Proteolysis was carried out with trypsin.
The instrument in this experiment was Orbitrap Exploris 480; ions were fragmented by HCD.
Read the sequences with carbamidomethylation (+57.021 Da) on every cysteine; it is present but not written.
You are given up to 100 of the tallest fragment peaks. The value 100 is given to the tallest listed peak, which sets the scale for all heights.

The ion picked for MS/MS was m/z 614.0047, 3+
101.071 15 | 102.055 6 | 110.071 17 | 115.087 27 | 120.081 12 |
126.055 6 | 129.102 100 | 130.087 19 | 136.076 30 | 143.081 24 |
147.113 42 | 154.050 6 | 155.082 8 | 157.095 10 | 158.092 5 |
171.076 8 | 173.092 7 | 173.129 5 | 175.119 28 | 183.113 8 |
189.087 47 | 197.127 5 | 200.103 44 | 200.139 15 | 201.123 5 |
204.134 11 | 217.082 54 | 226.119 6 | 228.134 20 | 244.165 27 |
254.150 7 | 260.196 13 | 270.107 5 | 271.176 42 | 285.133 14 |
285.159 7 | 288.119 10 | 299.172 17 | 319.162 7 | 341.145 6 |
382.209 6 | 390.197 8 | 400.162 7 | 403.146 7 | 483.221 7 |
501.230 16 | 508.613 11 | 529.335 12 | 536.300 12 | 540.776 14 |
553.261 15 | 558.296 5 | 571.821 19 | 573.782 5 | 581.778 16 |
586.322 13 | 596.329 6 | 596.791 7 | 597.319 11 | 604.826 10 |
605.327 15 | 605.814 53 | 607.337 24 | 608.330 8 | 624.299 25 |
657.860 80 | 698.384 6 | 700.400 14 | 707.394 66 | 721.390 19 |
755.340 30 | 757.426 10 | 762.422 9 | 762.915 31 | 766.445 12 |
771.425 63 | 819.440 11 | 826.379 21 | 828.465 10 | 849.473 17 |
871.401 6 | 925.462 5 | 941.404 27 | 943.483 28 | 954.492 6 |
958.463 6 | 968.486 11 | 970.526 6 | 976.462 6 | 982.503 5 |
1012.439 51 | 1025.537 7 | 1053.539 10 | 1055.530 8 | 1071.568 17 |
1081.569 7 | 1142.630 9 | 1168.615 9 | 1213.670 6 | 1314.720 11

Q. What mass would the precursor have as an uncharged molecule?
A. The neutral mass is 1838.992 Da, from (m/z − 1.00728) × 3.

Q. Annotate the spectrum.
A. y1 +K 147.11; y2 +I 260.20; y8 757.43; y11^2+ +TGR 536.30; y12 +A 1142.63; y12^2+ 571.82; y13 +A 1213.67; y13^2+ 607.34; y14 +T 1314.72; y14^2+ 657.86; y15^2+ +V 707.39; y16^2+ +Q 771.43; y18^2+ +GV 849.47; b2 +AA 143.08; b3 +G 200.10; b4 +V 299.17; b8 698.38; y1-H2O 129.10; y1-NH3 130.09; y6-NH3 586.32; y16-H2O^2+ 762.42; y16-NH3^2+ 762.92; a2 115.09; a4 271.18; parent-NH3^3+ 608.33; internal PGA 226.12; internal AGV 228.13; immonium Q 101.07

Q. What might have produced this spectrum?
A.
* AAGVQVTAATGRPGASANIK	99%